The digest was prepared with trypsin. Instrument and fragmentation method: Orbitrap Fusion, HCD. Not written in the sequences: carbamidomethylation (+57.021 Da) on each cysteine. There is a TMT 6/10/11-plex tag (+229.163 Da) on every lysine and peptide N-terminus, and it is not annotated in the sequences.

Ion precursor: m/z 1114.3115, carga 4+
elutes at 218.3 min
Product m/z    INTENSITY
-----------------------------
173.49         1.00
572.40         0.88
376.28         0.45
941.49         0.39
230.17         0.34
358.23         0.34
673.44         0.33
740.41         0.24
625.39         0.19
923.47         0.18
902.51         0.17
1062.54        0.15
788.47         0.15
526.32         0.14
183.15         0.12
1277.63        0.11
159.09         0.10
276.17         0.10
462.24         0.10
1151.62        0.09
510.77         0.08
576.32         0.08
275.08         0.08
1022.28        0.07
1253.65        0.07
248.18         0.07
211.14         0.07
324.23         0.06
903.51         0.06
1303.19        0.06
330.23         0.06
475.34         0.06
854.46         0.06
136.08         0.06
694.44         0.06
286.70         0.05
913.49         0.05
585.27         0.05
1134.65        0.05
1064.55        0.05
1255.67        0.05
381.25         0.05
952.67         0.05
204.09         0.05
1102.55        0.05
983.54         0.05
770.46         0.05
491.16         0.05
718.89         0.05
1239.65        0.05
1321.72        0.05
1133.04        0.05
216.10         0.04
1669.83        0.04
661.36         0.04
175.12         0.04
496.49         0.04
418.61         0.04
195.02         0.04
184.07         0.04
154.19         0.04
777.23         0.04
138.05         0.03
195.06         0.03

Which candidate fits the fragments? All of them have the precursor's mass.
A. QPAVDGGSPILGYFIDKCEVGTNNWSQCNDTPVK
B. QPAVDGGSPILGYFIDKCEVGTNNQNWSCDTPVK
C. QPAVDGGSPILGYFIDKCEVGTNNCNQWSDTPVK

Option A. Tally of matched b and y ions: 19 for A, 16 for B and 16 for C.

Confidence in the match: almost certain, 99%
Assigned peaks: 136.08 imm(Y) | 159.09 imm(W) | 183.15 int(PI-28) | 211.14 int(PI) | 216.10 int(TN) | 230.17 whole tag | 275.08 int(CN) | 286.70 y3(2+) | 324.23 int(PIL) | 330.23 a1 | 358.23 b1 | 376.28 y1 | 381.25 int(PILG) | 475.34 y2 | 491.16 int(CNDT) | 526.32 b3 | 572.40 y3 | 625.39 b4 | 673.44 y4 | 740.41 b5 | 770.46 y5-18 | 788.47 y5 | 854.46 b7 | 902.51 y6 | 923.47 b8-18 | 941.49 b8 | 1062.54 y7 | 1151.62 b10 | 1253.65 b19(2+) | 1277.63 y9 | 1303.19 b20(2+) | 1321.72 b12